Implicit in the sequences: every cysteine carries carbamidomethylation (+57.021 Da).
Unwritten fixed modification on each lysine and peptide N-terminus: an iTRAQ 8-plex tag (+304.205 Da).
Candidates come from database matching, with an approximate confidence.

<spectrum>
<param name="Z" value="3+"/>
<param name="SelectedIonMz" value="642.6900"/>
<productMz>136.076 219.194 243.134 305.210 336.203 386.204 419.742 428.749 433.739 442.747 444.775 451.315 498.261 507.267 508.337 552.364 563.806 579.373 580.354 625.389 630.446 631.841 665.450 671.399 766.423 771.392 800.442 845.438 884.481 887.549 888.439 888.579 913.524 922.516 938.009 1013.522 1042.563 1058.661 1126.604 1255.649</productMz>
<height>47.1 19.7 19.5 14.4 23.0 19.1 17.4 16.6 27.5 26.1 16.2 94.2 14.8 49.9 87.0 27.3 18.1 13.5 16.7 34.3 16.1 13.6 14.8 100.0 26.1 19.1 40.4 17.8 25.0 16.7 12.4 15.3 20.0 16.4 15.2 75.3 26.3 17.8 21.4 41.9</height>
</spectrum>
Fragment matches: 451.315: y1, 508.337: y2, 671.399: y3, 336.203: y3++, 800.442: y4, 913.524: y5, 1042.563: y6, 771.392: b4, 884.481: b5, 1013.522: b6, 1126.604: b7, 1255.649: b8, 243.134: internal IE, 136.076: imm(Y), 305.210: cleaved tag
ID: AFM(ox)TIELEYGK (confidence 0.99)
Modified residues: oxidation on M3
Chemical formula: C74[13C]14H140N18[15N]2O25S
Explained intensity: 57%

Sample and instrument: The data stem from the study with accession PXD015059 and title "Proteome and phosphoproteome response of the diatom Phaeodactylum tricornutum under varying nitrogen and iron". The biological material was derived from Phaeodactylum tricornutum. Conditions of this sample: material: cells. For digestion, trypsin was used. The mass spectrometer used for acquisition was LTQ Orbitrap Velos.